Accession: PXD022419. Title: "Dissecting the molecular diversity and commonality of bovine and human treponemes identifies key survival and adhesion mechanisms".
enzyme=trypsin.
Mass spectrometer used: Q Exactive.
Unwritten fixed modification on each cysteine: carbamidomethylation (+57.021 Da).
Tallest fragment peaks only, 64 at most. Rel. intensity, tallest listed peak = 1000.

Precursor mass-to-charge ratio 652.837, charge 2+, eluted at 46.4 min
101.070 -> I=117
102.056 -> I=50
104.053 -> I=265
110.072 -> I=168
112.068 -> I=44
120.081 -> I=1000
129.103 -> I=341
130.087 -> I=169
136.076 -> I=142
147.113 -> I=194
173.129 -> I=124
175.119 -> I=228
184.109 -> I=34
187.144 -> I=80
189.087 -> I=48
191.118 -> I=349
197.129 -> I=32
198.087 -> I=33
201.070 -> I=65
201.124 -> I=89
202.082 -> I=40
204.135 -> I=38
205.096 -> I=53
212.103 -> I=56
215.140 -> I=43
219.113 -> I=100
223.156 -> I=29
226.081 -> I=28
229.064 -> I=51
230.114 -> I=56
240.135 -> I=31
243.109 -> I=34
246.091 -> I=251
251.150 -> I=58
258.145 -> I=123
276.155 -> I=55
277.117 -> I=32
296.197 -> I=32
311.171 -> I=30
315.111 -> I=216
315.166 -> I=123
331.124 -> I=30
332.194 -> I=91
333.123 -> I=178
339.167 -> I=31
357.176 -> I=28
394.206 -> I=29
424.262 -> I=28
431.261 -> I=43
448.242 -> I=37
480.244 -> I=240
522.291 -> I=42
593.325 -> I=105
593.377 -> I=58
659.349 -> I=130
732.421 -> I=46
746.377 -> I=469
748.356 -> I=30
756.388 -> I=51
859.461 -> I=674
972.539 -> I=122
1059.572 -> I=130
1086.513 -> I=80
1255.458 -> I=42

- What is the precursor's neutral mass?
  Computed: 1303.659 Da. Method: (m/z − 1.00728) × 2.

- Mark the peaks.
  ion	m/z
imm(Q)	101.070
imm(M)	104.053
y1	175.119
b2-17	229.064
internal LSG-18	240.135
b2	246.091
internal LSG	258.145
b3-18	315.111
internal NSI	315.166
b3	333.123
y6	659.349
y7	746.377
y8	859.461
y9	972.539
y10	1059.572

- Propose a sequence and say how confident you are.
  1) MNSILSGLQADR: very strong
Likely also present: AFSENYLGFEK [z=2] - y1 147.113, b2 219.113, y2 276.155, y4 480.244, y5 593.325, y6 756.388, y9 1086.513